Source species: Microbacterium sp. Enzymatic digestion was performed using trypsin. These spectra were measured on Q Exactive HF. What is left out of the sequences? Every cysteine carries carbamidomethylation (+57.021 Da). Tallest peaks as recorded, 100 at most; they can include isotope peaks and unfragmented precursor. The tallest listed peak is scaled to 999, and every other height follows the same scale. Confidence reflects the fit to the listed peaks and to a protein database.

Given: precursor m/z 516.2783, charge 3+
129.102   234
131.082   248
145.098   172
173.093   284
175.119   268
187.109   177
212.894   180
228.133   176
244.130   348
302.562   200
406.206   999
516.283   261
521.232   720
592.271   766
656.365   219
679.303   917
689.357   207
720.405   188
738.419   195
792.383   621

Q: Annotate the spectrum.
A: 406.206 -> y4, 679.303 -> y7, 592.271 -> y6, 521.232 -> y5, 792.383 -> y8, 173.093 -> internal-TA, 175.119 -> y1, 656.365 -> b6, 738.419 -> b7-NH3, 228.133 -> internal-VQ, 145.098 -> internal-TA-CO

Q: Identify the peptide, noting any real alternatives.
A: QKVQTAVLSADGSSR - 99%

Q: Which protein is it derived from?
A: SPFH domain-containing protein (PWF71_03425, A0AAJ5VCI7, Microbacterium maritypicum), residues 51 to 65 (shared; other genes: 3).